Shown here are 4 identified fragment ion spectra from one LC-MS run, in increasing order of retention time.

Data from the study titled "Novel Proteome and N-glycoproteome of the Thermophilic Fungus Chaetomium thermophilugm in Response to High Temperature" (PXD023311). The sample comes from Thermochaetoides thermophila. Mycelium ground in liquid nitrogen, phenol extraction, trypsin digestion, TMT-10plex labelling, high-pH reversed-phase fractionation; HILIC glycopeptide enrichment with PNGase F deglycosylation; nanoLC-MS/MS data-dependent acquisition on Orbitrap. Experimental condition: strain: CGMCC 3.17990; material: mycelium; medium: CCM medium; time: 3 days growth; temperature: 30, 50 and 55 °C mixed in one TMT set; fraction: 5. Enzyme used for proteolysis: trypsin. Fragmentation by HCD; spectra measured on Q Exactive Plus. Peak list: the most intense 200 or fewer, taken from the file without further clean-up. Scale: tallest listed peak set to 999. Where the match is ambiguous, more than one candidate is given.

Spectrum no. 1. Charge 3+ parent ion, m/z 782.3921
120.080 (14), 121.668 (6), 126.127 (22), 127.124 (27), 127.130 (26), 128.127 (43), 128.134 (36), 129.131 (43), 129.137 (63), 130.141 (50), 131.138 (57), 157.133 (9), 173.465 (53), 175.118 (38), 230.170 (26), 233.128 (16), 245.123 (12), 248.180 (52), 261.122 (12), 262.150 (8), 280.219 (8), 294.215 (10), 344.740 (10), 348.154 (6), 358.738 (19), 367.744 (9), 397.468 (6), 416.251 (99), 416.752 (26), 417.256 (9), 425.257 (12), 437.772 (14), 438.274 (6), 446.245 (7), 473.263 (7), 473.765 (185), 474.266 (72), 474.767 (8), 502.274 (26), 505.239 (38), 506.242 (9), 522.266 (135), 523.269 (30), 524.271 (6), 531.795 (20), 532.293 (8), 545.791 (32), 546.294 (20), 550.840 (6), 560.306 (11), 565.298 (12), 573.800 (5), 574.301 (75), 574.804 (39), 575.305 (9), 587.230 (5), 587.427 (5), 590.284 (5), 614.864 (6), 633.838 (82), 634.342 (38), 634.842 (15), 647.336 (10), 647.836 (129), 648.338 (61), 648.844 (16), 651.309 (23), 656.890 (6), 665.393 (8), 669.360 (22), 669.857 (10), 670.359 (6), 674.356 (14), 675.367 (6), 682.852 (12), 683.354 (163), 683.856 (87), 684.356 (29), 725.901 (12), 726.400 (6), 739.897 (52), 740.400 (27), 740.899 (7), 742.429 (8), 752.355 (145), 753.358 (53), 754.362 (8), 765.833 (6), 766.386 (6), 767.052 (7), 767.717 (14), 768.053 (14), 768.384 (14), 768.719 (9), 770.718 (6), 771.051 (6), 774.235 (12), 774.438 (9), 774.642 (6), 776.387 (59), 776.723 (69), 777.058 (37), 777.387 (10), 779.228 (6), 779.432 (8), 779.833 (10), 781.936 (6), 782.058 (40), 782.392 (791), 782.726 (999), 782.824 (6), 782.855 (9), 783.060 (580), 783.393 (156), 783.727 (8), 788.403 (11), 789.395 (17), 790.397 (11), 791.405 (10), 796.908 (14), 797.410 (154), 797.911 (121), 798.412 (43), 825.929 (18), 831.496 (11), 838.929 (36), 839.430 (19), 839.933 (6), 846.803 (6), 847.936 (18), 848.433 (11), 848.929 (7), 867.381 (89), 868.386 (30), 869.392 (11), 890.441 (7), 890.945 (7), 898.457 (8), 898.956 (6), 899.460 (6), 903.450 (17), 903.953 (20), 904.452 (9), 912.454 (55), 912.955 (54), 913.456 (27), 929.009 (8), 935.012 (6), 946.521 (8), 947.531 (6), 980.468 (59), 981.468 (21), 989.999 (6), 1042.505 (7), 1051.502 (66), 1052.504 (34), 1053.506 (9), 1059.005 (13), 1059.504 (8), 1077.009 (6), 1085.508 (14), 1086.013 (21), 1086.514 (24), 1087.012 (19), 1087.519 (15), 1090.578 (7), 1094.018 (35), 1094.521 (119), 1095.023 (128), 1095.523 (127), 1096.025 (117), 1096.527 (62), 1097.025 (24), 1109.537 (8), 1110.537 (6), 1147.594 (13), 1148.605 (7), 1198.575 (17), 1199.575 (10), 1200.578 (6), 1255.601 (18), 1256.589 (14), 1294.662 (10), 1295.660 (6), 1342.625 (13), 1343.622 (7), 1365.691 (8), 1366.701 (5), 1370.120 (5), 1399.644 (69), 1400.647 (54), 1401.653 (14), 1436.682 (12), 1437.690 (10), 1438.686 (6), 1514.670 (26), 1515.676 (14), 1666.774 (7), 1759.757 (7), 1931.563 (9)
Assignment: [+229.1629]-K[+229.1629]EDDGSGFALDTEPYSR
How sure: 0.99
Mods: a TMT 6/10/11-plex tag on the N-terminus and a TMT 6/10/11-plex tag on K1
Precursor error: -1.9 ppm
Stretches of unproven order: P14-Y15
Ions assigned: 120.080 = Imm-F, 126.127 = tag reporter, 127.124 = tag reporter, 127.130 = tag reporter, 128.127 = tag reporter, 128.134 = tag reporter, 129.131 = tag reporter, 129.137 = tag reporter, 130.141 = tag reporter, 131.138 = tag reporter, 175.118 = y1, 230.170 = whole tag, 233.128 = int PY-CO, 245.123 = y2-NH3, 261.122 = int PY, 262.150 = y2, 294.215 = b1²⁺, 348.154 = int PYS, 358.738 = b2²⁺, 416.251 = b3²⁺, 416.752 = b3²⁺ iso1, 417.256 = b3²⁺ iso2, 473.765 = b4²⁺, 474.266 = b4²⁺ iso1, 474.767 = b4²⁺ iso2, 502.274 = b5²⁺, 505.239 = y4-NH3, 506.242 = y4-NH3 iso1, 522.266 = y4, 523.269 = y4 iso1, 524.271 = y4 iso2, 545.791 = b6²⁺, 546.294 = b6²⁺ iso1, 565.298 = b7-H2O²⁺, 574.301 = b7²⁺, 574.804 = b7²⁺ iso1, 575.305 = b7²⁺ iso2, 587.427 = b1, 647.836 = b8²⁺, 648.338 = b8²⁺ iso1, 648.844 = b8²⁺ iso2, 651.309 = y5, 683.354 = b9²⁺, 683.856 = b9²⁺ iso1, 684.356 = b9²⁺ iso2, 739.897 = b10²⁺, 740.400 = b10²⁺ iso1, 740.899 = b10²⁺ iso2, 752.355 = y6, 753.358 = y6 iso1, 754.362 = y6 iso2, 776.387 = precursor-H2O³⁺, 776.723 = precursor-H2O³⁺ iso1, 777.058 = precursor-H2O³⁺ iso2, 777.387 = precursor-H2O³⁺ iso3, 782.392 = precursor³⁺, 782.726 = precursor³⁺ iso1, 783.060 = precursor³⁺ iso2, 783.393 = precursor³⁺ iso3, 788.403 = b11-H2O²⁺, 797.410 = b11²⁺, 797.911 = b11²⁺ iso1, 798.412 = b11²⁺ iso2, 831.496 = b3, 838.929 = b12-H2O²⁺, 839.430 = b12-H2O²⁺ iso1, 839.933 = b12-H2O²⁺ iso2, 847.936 = b12²⁺, 848.433 = b12²⁺ iso1, 848.929 = b12²⁺ iso2, 867.381 = y7, 868.386 = y7 iso1, 869.392 = y7 iso2, 903.450 = b13-H2O²⁺, 903.953 = b13-H2O²⁺ iso1, 904.452 = b13-H2O²⁺ iso2, 912.454 = b13²⁺, 912.955 = b13²⁺ iso1, 913.456 = b13²⁺ iso2, 946.521 = b4, 947.531 = b4 iso1, 980.468 = y8, 981.468 = y8 iso1, 1042.505 = b15²⁺, 1051.502 = y9, 1052.504 = y9 iso1, 1053.506 = y9 iso2, 1090.578 = b6, 1147.594 = b7, 1148.605 = b7 iso1, 1198.575 = y10, 1199.575 = y10 iso1, 1200.578 = y10 iso2, 1255.601 = y11, 1294.662 = b8, 1295.660 = b8 iso1, 1342.625 = y12, 1343.622 = y12 iso1, 1365.691 = b9, 1366.701 = b9 iso1, 1399.644 = y13, 1400.647 = y13 iso1, 1401.653 = y13 iso2, 1514.670 = y14, 1515.676 = y14 iso1

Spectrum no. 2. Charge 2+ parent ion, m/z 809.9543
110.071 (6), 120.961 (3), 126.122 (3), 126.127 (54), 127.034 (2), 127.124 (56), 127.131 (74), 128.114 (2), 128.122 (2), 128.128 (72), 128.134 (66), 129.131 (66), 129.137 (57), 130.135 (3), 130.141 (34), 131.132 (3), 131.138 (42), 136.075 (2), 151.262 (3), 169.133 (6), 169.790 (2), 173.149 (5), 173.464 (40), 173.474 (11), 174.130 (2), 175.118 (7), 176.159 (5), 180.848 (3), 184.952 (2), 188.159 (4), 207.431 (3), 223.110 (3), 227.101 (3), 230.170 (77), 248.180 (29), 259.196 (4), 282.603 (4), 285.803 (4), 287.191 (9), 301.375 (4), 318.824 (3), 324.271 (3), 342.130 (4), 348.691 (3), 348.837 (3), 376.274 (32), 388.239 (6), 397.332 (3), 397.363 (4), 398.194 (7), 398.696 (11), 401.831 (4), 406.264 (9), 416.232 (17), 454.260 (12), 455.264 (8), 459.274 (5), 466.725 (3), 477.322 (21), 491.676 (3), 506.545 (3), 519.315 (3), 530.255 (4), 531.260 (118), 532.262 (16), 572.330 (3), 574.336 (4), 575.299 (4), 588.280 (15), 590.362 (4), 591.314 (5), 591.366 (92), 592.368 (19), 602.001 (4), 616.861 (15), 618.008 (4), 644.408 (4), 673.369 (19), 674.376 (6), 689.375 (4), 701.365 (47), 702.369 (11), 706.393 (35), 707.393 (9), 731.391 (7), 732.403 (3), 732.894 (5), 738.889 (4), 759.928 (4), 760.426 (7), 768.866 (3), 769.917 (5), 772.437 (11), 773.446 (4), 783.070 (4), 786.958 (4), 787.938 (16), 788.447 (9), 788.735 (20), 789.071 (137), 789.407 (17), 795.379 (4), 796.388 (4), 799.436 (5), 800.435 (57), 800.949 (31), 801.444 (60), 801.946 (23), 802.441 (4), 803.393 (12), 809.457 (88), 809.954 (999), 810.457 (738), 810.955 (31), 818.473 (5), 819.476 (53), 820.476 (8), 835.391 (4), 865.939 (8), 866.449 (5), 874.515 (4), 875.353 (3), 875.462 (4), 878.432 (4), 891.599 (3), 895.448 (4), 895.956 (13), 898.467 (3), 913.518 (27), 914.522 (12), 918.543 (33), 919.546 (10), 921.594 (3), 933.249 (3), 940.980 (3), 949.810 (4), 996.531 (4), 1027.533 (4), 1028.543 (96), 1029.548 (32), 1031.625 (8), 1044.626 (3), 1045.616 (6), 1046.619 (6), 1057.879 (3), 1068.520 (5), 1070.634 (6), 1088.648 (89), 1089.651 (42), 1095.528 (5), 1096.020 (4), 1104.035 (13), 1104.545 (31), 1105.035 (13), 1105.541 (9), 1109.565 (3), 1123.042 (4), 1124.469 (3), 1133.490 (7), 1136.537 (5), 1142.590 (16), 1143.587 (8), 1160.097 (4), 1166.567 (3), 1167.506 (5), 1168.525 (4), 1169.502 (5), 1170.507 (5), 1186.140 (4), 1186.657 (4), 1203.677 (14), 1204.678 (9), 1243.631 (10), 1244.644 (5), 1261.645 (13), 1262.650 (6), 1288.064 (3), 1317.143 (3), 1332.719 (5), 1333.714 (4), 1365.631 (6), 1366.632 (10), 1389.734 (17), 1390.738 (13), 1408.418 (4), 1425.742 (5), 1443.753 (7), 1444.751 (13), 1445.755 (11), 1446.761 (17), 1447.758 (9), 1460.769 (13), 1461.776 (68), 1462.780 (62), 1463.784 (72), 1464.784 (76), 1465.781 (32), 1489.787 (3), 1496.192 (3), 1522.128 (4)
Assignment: [+229.1629]-GEDGLVLDNTK[+229.1629]
How sure: 0.99
Mods: a TMT 6/10/11-plex tag on the N-terminus and a TMT 6/10/11-plex tag on K11
Precursor error: -2.4 ppm
Stretches of unproven order: none
Ions assigned: 126.122 = tag reporter, 126.127 = tag reporter, 127.124 = tag reporter, 127.131 = tag reporter, 128.122 = tag reporter, 128.128 = tag reporter, 128.134 = tag reporter, 129.131 = tag reporter, 129.137 = tag reporter, 130.135 = tag reporter, 130.141 = tag reporter, 131.132 = tag reporter, 131.138 = tag reporter, 230.170 = whole tag, 259.196 = a1, 287.191 = b1, 376.274 = y1, 388.239 = a2, 416.232 = b2, 477.322 = y2, 531.260 = b3, 532.262 = b3 iso1, 574.336 = y3-NH3, 588.280 = b4, 591.366 = y3, 592.368 = y3 iso1, 673.369 = a5, 674.376 = a5 iso1, 701.365 = b5, 702.369 = b5 iso1, 706.393 = y4, 707.393 = y4 iso1, 772.437 = a6, 773.446 = a6 iso1, 800.435 = b6, 800.949 = precursor-H2O²⁺, 801.444 = precursor-NH3²⁺, 801.946 = precursor-NH3²⁺ iso1, 802.441 = precursor-NH3²⁺ iso2, 809.954 = precursor²⁺, 810.457 = precursor²⁺ iso1, 810.955 = precursor²⁺ iso2, 819.476 = y5, 820.476 = y5 iso1, 913.518 = b7, 914.522 = b7 iso1, 918.543 = y6, 919.546 = y6 iso1, 1028.543 = b8, 1029.548 = b8 iso1, 1031.625 = y7, 1070.634 = y8-H2O, 1088.648 = y8, 1089.651 = y8 iso1, 1142.590 = b9, 1143.587 = b9 iso1, 1186.657 = y9-NH3, 1203.677 = y9, 1204.678 = y9 iso1, 1243.631 = b10, 1244.644 = b10 iso1, 1332.719 = y10, 1333.714 = y10 iso1

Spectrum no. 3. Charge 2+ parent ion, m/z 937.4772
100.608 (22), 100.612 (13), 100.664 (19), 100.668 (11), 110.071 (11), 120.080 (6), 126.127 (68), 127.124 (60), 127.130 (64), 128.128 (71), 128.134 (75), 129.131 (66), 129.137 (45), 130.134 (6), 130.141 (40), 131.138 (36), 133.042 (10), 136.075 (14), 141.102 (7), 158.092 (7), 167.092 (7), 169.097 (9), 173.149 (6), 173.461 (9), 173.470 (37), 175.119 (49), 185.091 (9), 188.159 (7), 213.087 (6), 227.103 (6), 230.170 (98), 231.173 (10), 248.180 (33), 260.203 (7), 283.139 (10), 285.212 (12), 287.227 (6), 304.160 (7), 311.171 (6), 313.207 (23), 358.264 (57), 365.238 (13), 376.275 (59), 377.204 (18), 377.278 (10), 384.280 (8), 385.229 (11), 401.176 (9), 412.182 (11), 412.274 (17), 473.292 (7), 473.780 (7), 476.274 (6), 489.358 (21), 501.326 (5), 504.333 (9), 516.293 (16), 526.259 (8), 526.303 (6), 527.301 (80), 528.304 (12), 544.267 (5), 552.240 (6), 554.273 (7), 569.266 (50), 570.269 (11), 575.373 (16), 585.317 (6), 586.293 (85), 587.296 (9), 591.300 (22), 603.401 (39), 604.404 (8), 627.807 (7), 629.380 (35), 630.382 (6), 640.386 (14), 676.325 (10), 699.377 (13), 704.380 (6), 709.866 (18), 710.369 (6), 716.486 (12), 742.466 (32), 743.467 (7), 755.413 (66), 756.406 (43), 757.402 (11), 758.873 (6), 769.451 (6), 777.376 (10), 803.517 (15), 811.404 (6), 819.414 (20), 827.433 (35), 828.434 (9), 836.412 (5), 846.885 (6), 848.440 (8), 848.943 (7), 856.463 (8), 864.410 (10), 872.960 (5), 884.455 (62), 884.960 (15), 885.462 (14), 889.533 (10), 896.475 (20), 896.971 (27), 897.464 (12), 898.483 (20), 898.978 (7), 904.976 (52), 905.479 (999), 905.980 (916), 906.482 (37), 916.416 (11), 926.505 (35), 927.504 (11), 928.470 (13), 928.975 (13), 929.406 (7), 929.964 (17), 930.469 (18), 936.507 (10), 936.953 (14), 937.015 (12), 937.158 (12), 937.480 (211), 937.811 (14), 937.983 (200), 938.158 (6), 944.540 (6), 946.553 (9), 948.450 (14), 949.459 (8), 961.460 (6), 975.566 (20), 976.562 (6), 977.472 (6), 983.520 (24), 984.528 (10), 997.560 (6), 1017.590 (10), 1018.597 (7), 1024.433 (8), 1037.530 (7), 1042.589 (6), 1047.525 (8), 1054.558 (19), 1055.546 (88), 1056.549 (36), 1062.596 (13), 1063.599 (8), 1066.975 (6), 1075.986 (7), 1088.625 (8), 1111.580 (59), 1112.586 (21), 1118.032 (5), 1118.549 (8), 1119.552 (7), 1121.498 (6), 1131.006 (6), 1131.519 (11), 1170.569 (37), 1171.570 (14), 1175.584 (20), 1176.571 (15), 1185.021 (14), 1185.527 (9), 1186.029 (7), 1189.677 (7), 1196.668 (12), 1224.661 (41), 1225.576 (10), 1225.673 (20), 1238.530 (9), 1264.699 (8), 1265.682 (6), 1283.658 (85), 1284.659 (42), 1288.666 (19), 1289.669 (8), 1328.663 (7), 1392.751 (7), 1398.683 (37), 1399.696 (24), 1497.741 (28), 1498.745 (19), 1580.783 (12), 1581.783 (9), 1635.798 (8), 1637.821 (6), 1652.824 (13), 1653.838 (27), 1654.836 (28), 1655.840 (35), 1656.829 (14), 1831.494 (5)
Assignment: [+229.1629]-M[+15.9949]VDLDEVAGIPANER
How sure: 0.99
Mods: a TMT 6/10/11-plex tag on the N-terminus and oxidation on M1
Precursor error: -3.0 ppm
Stretches of unproven order: P11-N13
Ions assigned: 126.127 = tag reporter, 127.124 = tag reporter, 127.130 = tag reporter, 128.128 = tag reporter, 128.134 = tag reporter, 129.131 = tag reporter, 129.137 = tag reporter, 130.134 = tag reporter, 130.141 = tag reporter, 131.138 = tag reporter, 158.092 = y1-NH3, 175.119 = y1, 230.170 = whole tag, 231.173 = whole tag iso1, 283.139 = int PAN, 304.160 = y2, 377.204 = b1, 401.176 = y3-NH3, 412.182 = int PANE, 412.274 = b2-CH4SO, 476.274 = b2, 527.301 = b3-CH4SO, 528.304 = b3-CH4SO iso1, 569.266 = y5-NH3, 570.269 = y5-NH3 iso1, 586.293 = y5, 587.296 = y5 iso1, 591.300 = b3, 640.386 = b4-CH4SO, 699.377 = y6, 704.380 = b4, 755.413 = b5-CH4SO, 756.406 = y7, 819.414 = b5, 827.433 = y8, 828.434 = y8 iso1, 884.455 = b6-CH4SO, 885.462 = b6-CH4SO iso1, 905.479 = precursor-CH4SO²⁺, 905.980 = precursor-CH4SO²⁺ iso1, 906.482 = precursor-CH4SO²⁺ iso2, 926.505 = y9, 927.504 = y9 iso1, 928.470 = precursor-H2O²⁺, 928.975 = precursor-H2O²⁺ iso1, 937.480 = precursor²⁺, 937.983 = precursor²⁺ iso1, 948.450 = b6, 949.459 = b6 iso1, 983.520 = b7-CH4SO, 984.528 = b7-CH4SO iso1, 1037.530 = y10-H2O, 1047.525 = b7, 1054.558 = b8-CH4SO, 1055.546 = y10, 1056.549 = y10 iso1, 1111.580 = b9-CH4SO, 1112.586 = b9-CH4SO iso1, 1118.549 = b8, 1119.552 = b8 iso1, 1170.569 = y11, 1171.570 = y11 iso1, 1175.584 = b9, 1224.661 = b10-CH4SO, 1225.673 = b10-CH4SO iso1, 1283.658 = y12, 1284.659 = y12 iso1, 1288.666 = b10, 1289.669 = b10 iso1, 1392.751 = b12-CH4SO, 1398.683 = y13, 1399.696 = y13 iso1, 1497.741 = y14, 1498.745 = y14 iso1

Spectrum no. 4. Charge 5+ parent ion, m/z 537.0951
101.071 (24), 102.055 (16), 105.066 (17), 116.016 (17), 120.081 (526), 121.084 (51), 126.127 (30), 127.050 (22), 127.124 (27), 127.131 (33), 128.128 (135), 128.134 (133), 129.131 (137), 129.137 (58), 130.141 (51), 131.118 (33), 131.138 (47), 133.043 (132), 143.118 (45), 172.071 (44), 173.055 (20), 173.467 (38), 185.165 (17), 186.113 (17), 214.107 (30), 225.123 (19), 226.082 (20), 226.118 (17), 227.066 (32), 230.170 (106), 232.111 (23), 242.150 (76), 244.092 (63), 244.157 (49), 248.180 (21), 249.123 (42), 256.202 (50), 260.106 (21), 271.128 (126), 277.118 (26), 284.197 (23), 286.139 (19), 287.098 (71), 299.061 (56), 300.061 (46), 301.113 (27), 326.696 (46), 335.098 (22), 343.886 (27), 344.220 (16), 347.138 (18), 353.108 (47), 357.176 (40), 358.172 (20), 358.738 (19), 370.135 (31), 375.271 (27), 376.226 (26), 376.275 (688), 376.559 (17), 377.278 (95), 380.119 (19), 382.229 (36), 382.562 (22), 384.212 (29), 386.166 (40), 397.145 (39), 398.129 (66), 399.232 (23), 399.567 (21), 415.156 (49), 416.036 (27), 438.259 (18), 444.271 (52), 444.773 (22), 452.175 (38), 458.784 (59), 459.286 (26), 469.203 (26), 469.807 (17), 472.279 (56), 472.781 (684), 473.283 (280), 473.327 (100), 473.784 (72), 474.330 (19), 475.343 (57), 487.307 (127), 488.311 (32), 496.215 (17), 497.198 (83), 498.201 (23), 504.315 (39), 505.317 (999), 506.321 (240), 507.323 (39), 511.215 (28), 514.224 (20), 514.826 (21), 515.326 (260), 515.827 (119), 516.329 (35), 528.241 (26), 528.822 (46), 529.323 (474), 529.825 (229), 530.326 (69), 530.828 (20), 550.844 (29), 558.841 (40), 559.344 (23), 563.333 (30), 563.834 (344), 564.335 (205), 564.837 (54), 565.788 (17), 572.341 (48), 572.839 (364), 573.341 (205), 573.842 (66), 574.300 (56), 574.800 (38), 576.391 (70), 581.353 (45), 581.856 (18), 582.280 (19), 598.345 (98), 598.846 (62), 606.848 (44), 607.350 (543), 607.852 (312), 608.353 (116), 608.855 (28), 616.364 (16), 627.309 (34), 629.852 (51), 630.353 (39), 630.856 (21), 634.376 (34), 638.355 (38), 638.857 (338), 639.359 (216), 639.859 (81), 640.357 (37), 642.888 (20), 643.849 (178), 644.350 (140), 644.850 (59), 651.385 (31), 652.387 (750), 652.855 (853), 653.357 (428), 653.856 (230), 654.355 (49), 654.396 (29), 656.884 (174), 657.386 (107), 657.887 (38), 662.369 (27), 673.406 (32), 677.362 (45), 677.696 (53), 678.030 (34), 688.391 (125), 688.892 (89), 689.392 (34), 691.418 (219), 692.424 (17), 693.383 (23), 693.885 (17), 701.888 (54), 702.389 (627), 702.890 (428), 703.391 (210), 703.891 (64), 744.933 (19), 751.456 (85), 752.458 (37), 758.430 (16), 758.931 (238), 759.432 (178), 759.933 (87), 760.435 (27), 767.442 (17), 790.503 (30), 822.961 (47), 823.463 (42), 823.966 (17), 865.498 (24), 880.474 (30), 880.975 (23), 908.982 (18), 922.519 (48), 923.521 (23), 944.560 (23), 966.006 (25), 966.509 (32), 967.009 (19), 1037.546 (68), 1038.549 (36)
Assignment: [+229.1629]-K[+229.1629]EGGGGISC[+57.0215]VLQDGNVFEK[+229.1629]
How sure: 0.99
Mods: a TMT 6/10/11-plex tag on the N-terminus, a TMT 6/10/11-plex tag on K1, carbamidomethylation on C9 and a TMT 6/10/11-plex tag on K19
Precursor error: -2.7 ppm
Stretches of unproven order: K1-E2
Ions assigned: 101.071 = Imm-Q, 102.055 = Imm-E, 120.081 = Imm-F, 121.084 = Imm-F iso1, 126.127 = tag reporter, 127.124 = tag reporter, 127.131 = tag reporter, 128.128 = tag reporter, 128.134 = tag reporter, 129.131 = tag reporter, 129.137 = tag reporter, 130.141 = tag reporter, 131.138 = tag reporter, 133.043 = Imm-C(cam), 172.071 = int GN, 173.055 = int DG, 230.170 = whole tag, 232.111 = int C[+57.0215]V-CO, 242.150 = int LQ, 244.092 = int QD, 244.157 = y2-H2O²⁺, 249.123 = int FE-CO, 260.106 = int C[+57.0215]V, 277.118 = int FE, 287.098 = int DGN, 301.113 = int QDG, 326.696 = y3²⁺, 347.138 = int SC[+57.0215]V, 357.176 = int LQD, 358.738 = b2²⁺, 376.275 = y1, 377.278 = y1 iso1, 386.166 = int DGNV, 415.156 = int QDGN, 444.271 = b5²⁺, 444.773 = b5²⁺ iso1, 472.781 = b6²⁺, 473.283 = b6²⁺ iso1, 473.784 = b6²⁺ iso2, 487.307 = y2-H2O, 488.311 = y2-H2O iso1, 505.317 = y2, 506.321 = y2 iso1, 507.323 = y2 iso2, 529.323 = b7²⁺, 529.825 = b7²⁺ iso1, 530.326 = b7²⁺ iso2, 530.828 = b7²⁺ iso3, 563.834 = b8-H2O²⁺, 564.335 = b8-H2O²⁺ iso1, 564.837 = b8-H2O²⁺ iso2, 572.839 = b8²⁺, 573.341 = b8²⁺ iso1, 573.842 = b8²⁺ iso2, 574.300 = y8-H2O²⁺, 574.800 = y8-H2O²⁺ iso1, 634.376 = y3-H2O, 643.849 = b9-H2O²⁺, 644.350 = b9-H2O²⁺ iso1, 644.850 = b9-H2O²⁺ iso2, 652.387 = y3, 652.855 = b9²⁺, 653.357 = b9²⁺ iso1, 653.856 = b9²⁺ iso2, 654.355 = b9²⁺ iso3, 693.383 = b10-H2O²⁺, 693.885 = b10-H2O²⁺ iso1, 702.389 = b10²⁺, 702.890 = b10²⁺ iso1, 703.391 = b10²⁺ iso2, 703.891 = b10²⁺ iso3, 751.456 = y4, 752.458 = y4 iso1, 758.931 = b11²⁺, 759.432 = b11²⁺ iso1, 759.933 = b11²⁺ iso2, 760.435 = b11²⁺ iso3, 822.961 = b12²⁺, 823.463 = b12²⁺ iso1, 823.966 = b12²⁺ iso2, 865.498 = y5, 880.474 = b13²⁺, 880.975 = b13²⁺ iso1, 908.982 = b14²⁺, 922.519 = y6, 923.521 = y6 iso1, 944.560 = b6, 966.006 = b15²⁺, 966.509 = b15²⁺ iso1, 967.009 = b15²⁺ iso2, 1037.546 = y7, 1038.549 = y7 iso1